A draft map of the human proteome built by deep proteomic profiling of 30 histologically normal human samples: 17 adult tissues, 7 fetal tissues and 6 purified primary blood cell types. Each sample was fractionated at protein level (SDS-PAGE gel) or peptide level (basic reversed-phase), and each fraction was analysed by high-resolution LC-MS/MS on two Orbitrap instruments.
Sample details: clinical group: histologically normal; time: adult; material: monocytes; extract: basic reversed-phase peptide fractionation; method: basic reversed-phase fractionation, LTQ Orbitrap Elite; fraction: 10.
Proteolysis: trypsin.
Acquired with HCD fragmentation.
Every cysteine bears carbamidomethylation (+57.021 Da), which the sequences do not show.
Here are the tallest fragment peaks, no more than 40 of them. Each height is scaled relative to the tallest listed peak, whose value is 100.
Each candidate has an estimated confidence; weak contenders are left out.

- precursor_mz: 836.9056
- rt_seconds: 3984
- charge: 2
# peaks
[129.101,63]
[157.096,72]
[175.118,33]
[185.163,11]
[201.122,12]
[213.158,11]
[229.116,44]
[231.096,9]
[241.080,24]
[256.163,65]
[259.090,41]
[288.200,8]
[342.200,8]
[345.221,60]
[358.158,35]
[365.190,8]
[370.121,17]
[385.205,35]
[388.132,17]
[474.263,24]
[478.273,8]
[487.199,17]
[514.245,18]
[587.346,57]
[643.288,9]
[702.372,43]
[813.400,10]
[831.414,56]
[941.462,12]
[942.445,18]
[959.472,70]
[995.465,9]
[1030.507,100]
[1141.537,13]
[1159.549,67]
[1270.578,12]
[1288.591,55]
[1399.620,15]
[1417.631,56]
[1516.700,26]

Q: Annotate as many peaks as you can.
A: y1 +R 175.118, y2 +L 288.200, y3 +G 345.221, y4 +E 474.263, y5 +L 587.346, y6 +D 702.372, y7 +E 831.414, y8 +Q 959.472, y9 +A 1030.507, y10 +E 1159.549, y11 +E 1288.591, y12 +E 1417.631, y13 +V 1516.700, b1 +[+43.0058]-I 157.096, b2 +V 256.163, b3 +E 385.205, b4 +E 514.245, b5 +E 643.288, y7-H2O 813.400, y8-H2O 941.462, y8-NH3 942.445, y10-H2O 1141.537, y11-H2O 1270.578, y12-H2O 1399.620, a1 129.101, int(VE-CO) 201.122, int(VE) 229.116, int(EE-CO) 231.096, int(EE-H2O) 241.080, int(EE) 259.090, int(VEE) 358.158, int(EEE-H2O) 370.121, int(EEE) 388.132, int(VEEE) 487.199

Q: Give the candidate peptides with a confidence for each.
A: [+43.0058]-IVEEEAQEDLEGLR (99%)